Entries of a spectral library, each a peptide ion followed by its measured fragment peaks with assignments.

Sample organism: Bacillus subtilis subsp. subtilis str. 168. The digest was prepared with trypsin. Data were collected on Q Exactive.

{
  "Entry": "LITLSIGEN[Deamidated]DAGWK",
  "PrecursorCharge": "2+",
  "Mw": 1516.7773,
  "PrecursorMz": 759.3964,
  "peak_list": [[101.072, 64], [102.056, 89, "imm(E)"], [110.072, 224], [120.081, 470], [129.103, 342, "y1-H2O"], [130.087, 132, "y1-NH3"], [136.076, 382], [138.092, 94], [143.118, 169, "int. IG-CO"], [147.113, 323, "y1"], [155.082, 70], [159.092, 154, "imm(W)"], [171.114, 80, "int. IG"], [173.092, 140], [173.129, 170, "int. LS-CO"], [175.119, 145], [183.113, 68, "int. LS-H2O"], [183.150, 55], [185.128, 61], [187.144, 436, "int. IT-CO"], [192.069, 59], [197.129, 101, "int. IT-H2O"], [199.181, 1000, "a2"], [200.140, 53], [201.087, 362], [201.124, 171, "int. LS"], [210.441, 71], [210.466, 131], [212.104, 73], [215.140, 301, "int. IT"], [224.042, 249], [227.176, 559, "b2"], [228.134, 85], [229.118, 93], [268.168, 68], [284.160, 126, "int. TLS-H2O"], [284.194, 94], [296.196, 76], [299.063, 97], [302.171, 121, "int. TLS"], [310.213, 360, "b3-H2O"], [328.224, 344, "b3"], [333.192, 164, "y2"], [341.146, 65], [379.233, 55], [390.213, 163, "y3"], [397.245, 152], [448.254, 63], [449.261, 147], [461.253, 243, "y4"], [492.318, 87], [510.329, 65, "b5-H2O"], [576.278, 98, "y5"], [820.344, 94, "y7"], [876.384, 103], [877.370, 677, "y8"], [894.385, 57], [946.517, 189], [965.476, 77], [990.458, 218, "y9"], [1076.501, 87], [1077.486, 692, "y10"], [1190.566, 172, "y11"], [1291.617, 439, "y12"]]
}
Probability: 95%

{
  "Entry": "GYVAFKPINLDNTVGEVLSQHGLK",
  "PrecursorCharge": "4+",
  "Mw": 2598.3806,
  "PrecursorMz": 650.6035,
  "peak_list": [[102.055, 55, "imm(E)"], [104.053, 88], [110.072, 47, "imm(H)"], [120.081, 197, "imm(F)"], [129.103, 624, "y1-H2O"], [130.087, 42, "y1-NH3"], [136.076, 784, "imm(Y)"], [143.118, 95, "int. VA-CO"], [147.113, 109, "y1"], [171.112, 110, "int. VA"], [173.128, 74, "int. TV-CO"], [175.119, 36], [183.112, 36, "int. TV-H2O"], [183.149, 52, "int. PI-CO"], [185.165, 116], [192.068, 54], [193.097, 1000, "a2"], [200.140, 151, "int. IN-CO"], [201.123, 77, "int. TV"], [211.145, 58, "int. PI"], [219.114, 28, "int. AF"], [221.092, 525, "b2"], [224.040, 121], [228.134, 73, "int. IN"], [229.118, 43, "int. LD"], [233.129, 36], [246.091, 337], [261.123, 49], [276.171, 75, "int. FK"], [286.140, 78, "int. VGE"], [320.160, 119, "b3"], [325.189, 49, "int. PIN"], [359.031, 45], [359.175, 215], [413.218, 65], [429.247, 311], [454.276, 40, "y4"], [458.242, 34], [529.345, 32], [553.298, 38, "int. PINLD"], [598.329, 50], [599.348, 92], [634.354, 28, "y12++"], [669.369, 158, "y6"], [730.390, 100], [750.370, 30], [782.458, 255, "y7"], [805.426, 34, "y15++"], [834.416, 29], [843.482, 249], [874.454, 28], [881.518, 78, "y8"], [899.505, 29], [901.511, 28], [942.537, 64], [958.497, 31], [959.519, 52], [968.510, 50], [1067.580, 453, "y10"], [1069.598, 47], [1166.661, 118, "y11"], [1894.001, 644], [1934.037, 151, "y18"], [2280.223, 67, "y21"]]
}
Probability: 99%